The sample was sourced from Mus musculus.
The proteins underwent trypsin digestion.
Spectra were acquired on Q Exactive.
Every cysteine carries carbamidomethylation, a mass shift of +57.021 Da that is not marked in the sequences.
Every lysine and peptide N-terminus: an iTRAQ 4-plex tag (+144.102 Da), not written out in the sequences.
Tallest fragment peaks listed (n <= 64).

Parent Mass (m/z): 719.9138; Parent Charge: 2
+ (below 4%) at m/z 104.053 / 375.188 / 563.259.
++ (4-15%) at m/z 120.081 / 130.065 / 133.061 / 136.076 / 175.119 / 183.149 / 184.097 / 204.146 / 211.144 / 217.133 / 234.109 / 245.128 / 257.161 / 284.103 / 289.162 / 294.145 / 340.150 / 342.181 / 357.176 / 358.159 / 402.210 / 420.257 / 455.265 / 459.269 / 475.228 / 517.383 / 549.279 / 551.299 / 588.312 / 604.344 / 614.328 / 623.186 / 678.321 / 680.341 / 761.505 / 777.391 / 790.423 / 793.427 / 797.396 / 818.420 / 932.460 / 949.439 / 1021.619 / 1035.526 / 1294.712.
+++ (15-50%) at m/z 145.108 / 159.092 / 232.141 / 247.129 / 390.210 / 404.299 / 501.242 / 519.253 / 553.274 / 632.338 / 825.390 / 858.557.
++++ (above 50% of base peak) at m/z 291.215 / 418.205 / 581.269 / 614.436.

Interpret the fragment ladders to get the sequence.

The precursor m/z of 719.9138 at charge 2+ translates to a neutral mass of 1437.813 Da.

y-ion ladder, read starting at the C-terminus, from H2O plus a proton (19.018):
y1 291.215: +272.197 = K(+144.10)
y2 404.299: +113.084 = L/I
y3 517.383: +113.084 = L/I
y4 614.436: +97.053 = P
y5 761.505: +147.069 = F
y6 858.557: +97.052 = P
y7 1021.619: +163.062 = Y
From the last y ion up to MH+: 417.20 = maybe C(+57.02) + L/I, or S + W, after taking off the terminal +144.10; order not shown

Reading the b ions from the N-terminus, with a proton (1.007) as the start:
b1 232.141: +231.134 = S with the terminal +144.10
b2 289.162: +57.021 = G
b3 418.205: +129.043 = E
b4 581.269: +163.064 = Y
b5 678.321: +97.052 = P
b6 825.390: +147.069 = F
b8 1035.526: +210.136 = maybe L/I + P; order not shown
Interval from the last b ion to the full peptide (MH+ less H2O): 385.28 = maybe K(+144.10) + L/I; order not shown

Peptide matched to the spectrum: SGEYPFPLIK, computed mass 1437.811 Da. Note that the steps do not separate L from I.

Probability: 99%
Labelled peaks:
120.081  imm F
136.076  imm Y
145.108  intact tag
183.149  PL-CO internal
204.146  a1
211.144  PL internal
217.133  PF-CO internal
232.141  b1
245.128  PF internal
289.162  b2
291.215  y1
342.181  PFP internal
390.210  a3
404.299  y2
418.205  b3
455.265  PFPL internal
517.383  y3
553.274  a4
563.259  b4-H2O
581.269  b4
604.344  y9++
614.436  y4
678.321  b5
761.505  y5
797.396  a6
825.390  b6
858.557  y6
1021.619  y7
1035.526  b8